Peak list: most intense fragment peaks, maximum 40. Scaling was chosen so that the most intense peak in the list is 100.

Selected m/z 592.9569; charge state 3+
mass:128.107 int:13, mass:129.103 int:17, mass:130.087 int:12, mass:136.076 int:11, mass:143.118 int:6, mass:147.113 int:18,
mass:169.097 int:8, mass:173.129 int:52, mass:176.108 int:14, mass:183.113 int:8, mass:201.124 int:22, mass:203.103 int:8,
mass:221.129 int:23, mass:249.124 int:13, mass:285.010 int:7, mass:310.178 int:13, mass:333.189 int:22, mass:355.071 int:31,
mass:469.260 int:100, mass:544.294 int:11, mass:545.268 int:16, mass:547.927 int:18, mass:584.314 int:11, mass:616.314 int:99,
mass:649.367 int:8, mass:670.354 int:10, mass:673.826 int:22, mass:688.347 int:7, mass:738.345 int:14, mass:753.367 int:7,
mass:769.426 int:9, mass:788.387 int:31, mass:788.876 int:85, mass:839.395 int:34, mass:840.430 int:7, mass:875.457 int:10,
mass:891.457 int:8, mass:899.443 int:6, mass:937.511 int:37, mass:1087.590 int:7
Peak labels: 333.189 = y3, 545.268 = y5, 616.314 = y11++, 673.826 = y12++, 738.345 = y13++, 788.876 = y14++, 839.395 = y15++, 201.124 = b2, 183.113 = b2-H2O, 173.129 = a2, 169.097 = int PA, 203.103 = int TT
Best hit: VTTEDPARSFQPDTGR, 90%
Calculated mass: 1775.8438 Da
Intensity explained: 46%
Backbone bonds with an ion: 7 of 15
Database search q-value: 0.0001
Measured neutral mass: 1775.849 Da

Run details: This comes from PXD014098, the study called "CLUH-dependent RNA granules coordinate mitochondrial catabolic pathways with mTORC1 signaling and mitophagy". The biological source of the sample is Mus musculus. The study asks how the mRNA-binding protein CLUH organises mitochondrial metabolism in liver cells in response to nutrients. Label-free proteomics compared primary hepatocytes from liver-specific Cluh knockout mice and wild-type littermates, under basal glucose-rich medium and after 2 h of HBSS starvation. Sample details: material: primary hepatocytes; genotype: liver-specific Cluh knockout. Proteolysis: trypsin. Measured on Q Exactive (HCD).